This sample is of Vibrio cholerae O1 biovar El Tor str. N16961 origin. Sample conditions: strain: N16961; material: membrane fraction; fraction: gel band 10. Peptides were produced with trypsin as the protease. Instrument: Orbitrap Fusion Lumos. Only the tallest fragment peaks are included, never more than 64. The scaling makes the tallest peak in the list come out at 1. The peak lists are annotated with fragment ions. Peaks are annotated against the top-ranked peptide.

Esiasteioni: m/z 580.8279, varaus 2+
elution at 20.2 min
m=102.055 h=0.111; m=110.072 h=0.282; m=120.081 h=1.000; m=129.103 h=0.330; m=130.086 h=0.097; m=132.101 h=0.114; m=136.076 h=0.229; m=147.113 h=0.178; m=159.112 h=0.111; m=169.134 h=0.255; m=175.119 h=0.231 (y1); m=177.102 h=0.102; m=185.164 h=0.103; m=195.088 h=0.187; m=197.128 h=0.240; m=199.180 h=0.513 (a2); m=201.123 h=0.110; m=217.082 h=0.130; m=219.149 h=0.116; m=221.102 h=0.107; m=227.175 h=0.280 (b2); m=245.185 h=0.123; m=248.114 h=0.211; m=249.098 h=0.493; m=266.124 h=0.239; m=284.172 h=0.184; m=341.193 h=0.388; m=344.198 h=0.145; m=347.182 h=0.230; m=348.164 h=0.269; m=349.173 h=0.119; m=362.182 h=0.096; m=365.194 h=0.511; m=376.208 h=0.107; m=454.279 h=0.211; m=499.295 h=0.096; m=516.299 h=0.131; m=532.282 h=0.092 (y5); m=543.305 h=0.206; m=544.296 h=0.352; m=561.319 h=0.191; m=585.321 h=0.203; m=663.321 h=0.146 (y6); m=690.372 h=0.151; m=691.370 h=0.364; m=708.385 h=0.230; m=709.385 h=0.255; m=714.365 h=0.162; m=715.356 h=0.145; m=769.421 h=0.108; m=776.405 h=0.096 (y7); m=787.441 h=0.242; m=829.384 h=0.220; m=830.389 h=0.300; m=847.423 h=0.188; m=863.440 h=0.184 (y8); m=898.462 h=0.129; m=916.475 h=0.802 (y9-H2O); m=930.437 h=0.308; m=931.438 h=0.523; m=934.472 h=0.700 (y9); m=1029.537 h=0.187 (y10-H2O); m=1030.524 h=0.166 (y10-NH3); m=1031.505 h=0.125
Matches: {"ILASLMTQAGR": 0.99}
Elemental formula: C49H89N15O15S
Theoretical neutral mass: 1159.6383 Da
Error: +2.5 ppm
Intensity explained: 22%
Order not shown by the fragments: T7-G10
Probable second peptide in the scan: QHVPVFVTDEMIGHK (3+), giving y1 147.11, b2 266.12, y2 284.17, y3 341.19, b3 365.19, y4 454.28, y5 585.32, b6 708.39, y7 829.38, y8 930.44